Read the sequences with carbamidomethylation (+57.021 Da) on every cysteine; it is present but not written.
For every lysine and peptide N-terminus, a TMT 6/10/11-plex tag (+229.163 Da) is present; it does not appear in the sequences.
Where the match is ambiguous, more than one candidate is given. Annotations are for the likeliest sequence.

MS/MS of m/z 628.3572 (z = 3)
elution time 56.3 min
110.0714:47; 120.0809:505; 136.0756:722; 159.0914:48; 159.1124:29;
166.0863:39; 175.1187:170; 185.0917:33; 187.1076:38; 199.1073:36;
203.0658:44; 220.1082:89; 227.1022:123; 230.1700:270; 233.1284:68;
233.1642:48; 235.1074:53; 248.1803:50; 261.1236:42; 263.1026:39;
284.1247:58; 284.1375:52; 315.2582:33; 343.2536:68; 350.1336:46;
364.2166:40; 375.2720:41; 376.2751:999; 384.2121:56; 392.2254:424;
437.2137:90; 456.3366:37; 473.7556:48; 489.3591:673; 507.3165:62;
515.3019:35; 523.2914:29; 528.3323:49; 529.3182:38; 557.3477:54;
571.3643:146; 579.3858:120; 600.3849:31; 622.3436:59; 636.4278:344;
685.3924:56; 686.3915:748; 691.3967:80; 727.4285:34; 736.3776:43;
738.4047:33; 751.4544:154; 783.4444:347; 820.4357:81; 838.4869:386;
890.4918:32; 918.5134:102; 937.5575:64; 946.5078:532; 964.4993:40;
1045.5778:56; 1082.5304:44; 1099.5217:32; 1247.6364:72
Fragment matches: 376.2751 -> y1 +K | 489.3591 -> y2 +L | 636.4278 -> y3 +F | 751.4544 -> y4 +D | 838.4869 -> y5 +S | 937.5575 -> y6 +V | 343.2536 -> b1 +I | 456.3366 -> b2 +L | 571.3643 -> b3 +D | 686.3915 -> b4 +D | 783.4444 -> b5 +P | 946.5078 -> b6 +Y | 1045.5778 -> b7 +V | 1247.6364 -> b9 +SD | 315.2582 -> a1 | 918.5134 -> a6 | 159.1124 -> internal VS-CO | 187.1076 -> internal VS | 203.0658 -> internal SD | 233.1284 -> internal PY-CO | 235.1074 -> internal DF-CO | 261.1236 -> internal PY | 263.1026 -> internal DF | 350.1336 -> internal SDF | 120.0809 -> imm. F | 136.0756 -> imm. Y | 230.1700 -> tag ion
Best hit: ILDDPYVSDFLK
Probability: 99%
Mods: only the fixed ones
Molecular formula: C83[13C]8H141N15[15N]2O25
Calculated monoisotopic mass: 1882.0494 Da
Explained intensity: 73%
Backbone bonds with an ion: 11 of 11
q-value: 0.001
Cleavage: one end was not made by the enzyme
Order taken from the database: none

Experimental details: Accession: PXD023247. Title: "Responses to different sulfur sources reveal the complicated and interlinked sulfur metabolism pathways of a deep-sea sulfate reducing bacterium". This sample is of Oceanidesulfovibrio marinus origin. Protein cleavage by trypsin. MS instrument: Q Exactive Plus | fragmentation: HCD.